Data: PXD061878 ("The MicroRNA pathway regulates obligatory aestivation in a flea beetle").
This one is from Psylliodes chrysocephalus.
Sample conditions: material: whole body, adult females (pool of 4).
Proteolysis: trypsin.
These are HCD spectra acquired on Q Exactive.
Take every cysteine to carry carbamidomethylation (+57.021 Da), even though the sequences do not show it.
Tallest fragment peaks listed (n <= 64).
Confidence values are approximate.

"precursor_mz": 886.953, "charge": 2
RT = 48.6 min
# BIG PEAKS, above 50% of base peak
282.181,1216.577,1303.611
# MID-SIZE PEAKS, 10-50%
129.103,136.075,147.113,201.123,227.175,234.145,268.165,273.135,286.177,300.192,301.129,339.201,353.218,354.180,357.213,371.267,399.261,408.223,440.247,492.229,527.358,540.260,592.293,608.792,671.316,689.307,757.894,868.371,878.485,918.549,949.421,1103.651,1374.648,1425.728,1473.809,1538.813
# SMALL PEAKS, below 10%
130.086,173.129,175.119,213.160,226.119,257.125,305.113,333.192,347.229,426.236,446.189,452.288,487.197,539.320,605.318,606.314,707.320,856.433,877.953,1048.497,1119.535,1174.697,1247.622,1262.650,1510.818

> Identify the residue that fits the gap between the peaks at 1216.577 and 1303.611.
The two peaks differ by 87.034; this matches serine (S), residue mass 87.032.

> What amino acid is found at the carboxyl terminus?
K, lysine.

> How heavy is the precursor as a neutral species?
First m/z − 1.00728, then × 2: 1771.891 Da.

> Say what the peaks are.
- 147.113: y1 +K
- 333.192: y2 +W
- 592.293: y4 +QM
- 707.320: y5 +D
- 949.421: y7 +NQ
- 1048.497: y8 +V
- 1119.535: y9 +A
- 1216.577: y10 +P
- 608.792: y10^2
- 1303.611: y11 +S
- 1374.648: y12 +A
- 201.123: b2 +LS
- 300.192: b3 +V
- 399.261: b4 +V
- 129.103: y1-18
- 130.086: y1-17
- 689.307: y5-18
- 282.181: b3-18
- 452.288: b5-18
- 539.320: b6-18
- 173.129: a2
- 371.267: a4
- 877.953: parent-18^2
- 268.165: int PAV
- 286.177: int SVV
- 357.213: int SVVA
- 446.189: int QMW

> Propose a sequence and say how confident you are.
LSVVASPAVNQDQMWK [0.99]

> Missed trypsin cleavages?
None.

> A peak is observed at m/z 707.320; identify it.
m/z 707.320 is assigned as y5, that is, the last 5 residues (DQMWK), charge 1+.